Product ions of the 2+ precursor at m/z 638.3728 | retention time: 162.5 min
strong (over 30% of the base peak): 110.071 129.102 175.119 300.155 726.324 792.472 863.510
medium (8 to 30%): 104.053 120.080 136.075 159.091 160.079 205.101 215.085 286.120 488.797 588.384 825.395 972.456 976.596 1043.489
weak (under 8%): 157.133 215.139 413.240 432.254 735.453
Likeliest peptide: ADLLAGFATLKR
Confidence in the match: confident
Modifications: none | Elemental formula: C58H98N16O16 | Precursor mass error: -2.8 ppm | Matched intensity: 53% | Bonds covered: 6 of 11 | Stretches of unproven order: A1-L3, A8-K11
Marked peaks:
- y1, 175.119
- y5, 588.384
- y6, 735.453
- y7, 792.472
- y8, 863.510
- y8(2+), 432.254
- y9, 976.596
- y9(2+), 488.797
- b3, 300.155
- b4, 413.240
- int TL, 215.139
- immonium F, 120.080

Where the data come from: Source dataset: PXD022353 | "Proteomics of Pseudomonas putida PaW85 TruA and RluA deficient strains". Sample from Pseudomonas putida KT2440. Conditions of this sample: strain: PaW85 (KT2440 isogenic); material: whole cells; genotype: wild type; medium: M9 glucose + casamino acids; time: mid-log phase. Digestion enzyme: trypsin. Instrument = LTQ Orbitrap XL.